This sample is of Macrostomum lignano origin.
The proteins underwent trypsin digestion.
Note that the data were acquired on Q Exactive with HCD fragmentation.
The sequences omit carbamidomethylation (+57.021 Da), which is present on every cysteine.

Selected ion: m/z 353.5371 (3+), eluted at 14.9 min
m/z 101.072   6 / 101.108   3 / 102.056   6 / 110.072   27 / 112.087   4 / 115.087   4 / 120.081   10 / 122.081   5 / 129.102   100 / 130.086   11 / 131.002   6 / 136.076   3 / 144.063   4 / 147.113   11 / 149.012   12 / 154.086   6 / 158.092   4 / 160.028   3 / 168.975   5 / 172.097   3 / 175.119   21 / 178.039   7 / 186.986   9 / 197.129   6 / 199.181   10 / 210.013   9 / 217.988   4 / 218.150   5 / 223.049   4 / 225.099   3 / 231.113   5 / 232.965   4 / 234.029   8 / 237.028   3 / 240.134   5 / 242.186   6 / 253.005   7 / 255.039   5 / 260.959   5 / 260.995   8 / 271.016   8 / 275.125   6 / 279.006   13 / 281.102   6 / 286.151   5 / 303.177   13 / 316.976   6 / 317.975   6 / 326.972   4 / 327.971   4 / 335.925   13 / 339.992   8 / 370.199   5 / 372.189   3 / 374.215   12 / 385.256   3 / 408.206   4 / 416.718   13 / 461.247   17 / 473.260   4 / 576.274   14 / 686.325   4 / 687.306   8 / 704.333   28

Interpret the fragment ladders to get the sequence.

Precursor at m/z 353.5371 and 3+, hence neutral mass 1057.589 Da.

In the y series, reading runs from the C-terminus and begins at water plus a proton (19.018):
y1 175.119: +156.101 = R
y2 303.177: +128.058 = Q
y3 374.215: +71.038 = A
y4 461.247: +87.032 = S
y5 576.274: +115.027 = D
y6 704.333: +128.059 = Q
From: last y ion; to: whole peptide (MH+); difference: 354.26 = an unread stretch

Result: [gap 354.26]QDSAQR, incomplete where a mass is shown.

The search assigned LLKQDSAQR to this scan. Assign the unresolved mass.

Gap 354.26 -> LLK (354.263)
Whole peptide: calculated 1057.588 Da, measured 1057.589.

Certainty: confident
Assigned peaks: immonium Q = 101.072, immonium K = 101.108, immonium R-NH3 = 112.087, y1-NH3+ = 158.092, y1+ = 175.119, a2+ = 199.181, y2-NH3+ = 286.151, y2+ = 303.177, int. KQD = 372.189, y3+ = 374.215, y7-NH3++ = 408.206, y7++ = 416.718, y4+ = 461.247, y8++ = 473.260, y5+ = 576.274, y6-H2O+ = 686.325, y6-NH3+ = 687.306, y6+ = 704.333